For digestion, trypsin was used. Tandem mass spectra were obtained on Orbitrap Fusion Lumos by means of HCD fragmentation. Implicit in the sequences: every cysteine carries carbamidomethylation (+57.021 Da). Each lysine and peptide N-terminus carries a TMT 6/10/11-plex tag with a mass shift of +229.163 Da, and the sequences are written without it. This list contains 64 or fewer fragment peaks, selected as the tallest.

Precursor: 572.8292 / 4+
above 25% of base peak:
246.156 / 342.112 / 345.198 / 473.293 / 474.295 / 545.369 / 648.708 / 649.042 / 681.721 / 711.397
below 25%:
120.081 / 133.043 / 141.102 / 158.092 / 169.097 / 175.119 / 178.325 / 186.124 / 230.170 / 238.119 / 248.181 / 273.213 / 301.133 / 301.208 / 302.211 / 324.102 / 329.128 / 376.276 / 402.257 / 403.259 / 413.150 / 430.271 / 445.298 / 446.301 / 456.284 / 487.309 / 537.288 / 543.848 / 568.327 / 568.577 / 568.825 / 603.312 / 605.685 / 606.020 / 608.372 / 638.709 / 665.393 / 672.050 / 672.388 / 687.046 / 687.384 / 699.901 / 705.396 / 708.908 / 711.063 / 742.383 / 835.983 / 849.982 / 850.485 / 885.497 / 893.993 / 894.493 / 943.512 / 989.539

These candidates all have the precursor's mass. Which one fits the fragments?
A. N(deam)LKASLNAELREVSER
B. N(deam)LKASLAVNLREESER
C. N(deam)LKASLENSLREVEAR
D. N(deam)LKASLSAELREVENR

C - N(deam)LKASLENSLREVEAR.

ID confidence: 0.98
Ions assigned: 158.092 [y1-NH3] | 175.119 [y1] | 230.170 [whole tag] | 246.156 [y2] | 345.198 [b1] | 487.309 [b5++] | 537.288 [y9++] | 543.848 [b6++] | 568.327 [p-H2O++++] | 568.577 [p-NH3++++] | 568.825 [p-NH3++++ iso1] | 603.312 [y5] | 605.685 [b12+++] | 606.020 [b12+++ iso1] | 608.372 [b7++] | 638.709 [b13+++] | 648.708 [y15+++] | 649.042 [y15+++ iso1] | 665.393 [b8++] | 681.721 [b14+++] | 699.901 [b9-H2O++] | 705.396 [b15+++] | 708.908 [b9++] | 742.383 [y6-NH3]